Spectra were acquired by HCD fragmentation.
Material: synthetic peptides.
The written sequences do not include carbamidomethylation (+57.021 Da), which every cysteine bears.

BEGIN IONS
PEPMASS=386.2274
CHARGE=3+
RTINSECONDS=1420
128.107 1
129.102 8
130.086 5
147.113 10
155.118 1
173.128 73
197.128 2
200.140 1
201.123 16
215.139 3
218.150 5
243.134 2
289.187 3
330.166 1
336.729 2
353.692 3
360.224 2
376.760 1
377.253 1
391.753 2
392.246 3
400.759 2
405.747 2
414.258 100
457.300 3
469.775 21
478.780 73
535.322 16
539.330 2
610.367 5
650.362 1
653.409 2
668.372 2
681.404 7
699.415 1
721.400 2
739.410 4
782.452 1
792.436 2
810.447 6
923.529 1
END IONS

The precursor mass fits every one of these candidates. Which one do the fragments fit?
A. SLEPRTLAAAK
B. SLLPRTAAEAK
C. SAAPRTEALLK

A = SLEPRTLAAAK.

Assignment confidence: very high, 99%
Ions assigned:
* 129.102 = y1-H2O
* 130.086 = y1-NH3
* 147.113 = y1
* 173.128 = a2
* 197.128 = internal TL-H2O
* 200.140 = y2-H2O
* 201.123 = b2
* 215.139 = internal TL
* 218.150 = y2
* 243.134 = internal LE
* 289.187 = y3
* 330.166 = b3
* 360.224 = y4
* 405.747 = y8-NH3(2+)
* 414.258 = y8(2+)
* 469.775 = y9-H2O(2+)
* 478.780 = y9(2+)
* 535.322 = y10(2+)
* 539.330 = internal PRTLA
* 610.367 = internal PRTLAA